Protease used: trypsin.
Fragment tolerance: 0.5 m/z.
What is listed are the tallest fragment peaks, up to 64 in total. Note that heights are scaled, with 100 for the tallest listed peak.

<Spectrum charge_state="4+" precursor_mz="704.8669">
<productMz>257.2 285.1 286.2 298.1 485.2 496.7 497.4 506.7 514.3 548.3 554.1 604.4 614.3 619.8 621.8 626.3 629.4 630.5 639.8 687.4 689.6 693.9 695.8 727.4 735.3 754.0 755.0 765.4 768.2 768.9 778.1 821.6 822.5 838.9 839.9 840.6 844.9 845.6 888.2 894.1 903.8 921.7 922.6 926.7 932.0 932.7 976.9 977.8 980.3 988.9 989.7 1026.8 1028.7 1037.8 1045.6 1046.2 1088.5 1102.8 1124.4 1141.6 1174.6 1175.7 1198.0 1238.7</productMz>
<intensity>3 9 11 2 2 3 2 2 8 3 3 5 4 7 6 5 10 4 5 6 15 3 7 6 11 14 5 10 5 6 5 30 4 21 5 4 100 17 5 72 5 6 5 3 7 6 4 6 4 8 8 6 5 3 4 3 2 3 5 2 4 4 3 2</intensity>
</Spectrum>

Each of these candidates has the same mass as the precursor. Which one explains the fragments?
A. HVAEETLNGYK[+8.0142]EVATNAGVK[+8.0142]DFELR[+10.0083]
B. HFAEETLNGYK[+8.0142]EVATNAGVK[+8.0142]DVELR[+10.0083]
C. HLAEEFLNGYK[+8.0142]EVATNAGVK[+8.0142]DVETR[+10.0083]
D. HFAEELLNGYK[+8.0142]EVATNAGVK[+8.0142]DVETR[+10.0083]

HFAEELLNGYK[+8.0142]EVATNAGVK[+8.0142]DVETR[+10.0083] (D). Count of matched b and y ions: 5 for A, 13 for B, 28 for C and 33 for D.

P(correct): 0.99
Matched peaks: [(257.2, "a2"), (285.1, "b2"), (286.2, "y2"), (485.2, "b4"), (514.3, "y4"), (614.3, "b5"), (629.4, "y5"), (630.5, "y5 M+1"), (639.8, "y12^2"), (689.6, "y13^2"), (727.4, "b6"), (735.3, "y20^3"), (754.0, "y14^2"), (765.4, "y6"), (821.6, "y22^3 or y15^2"), (844.9, "y23^3 or b23^3"), (894.1, "y24^3"), (932.0, "y17^2"), (988.9, "y18^2"), (1045.6, "y19^2"), (1174.6, "b10"), (1175.7, "b10 M+1")]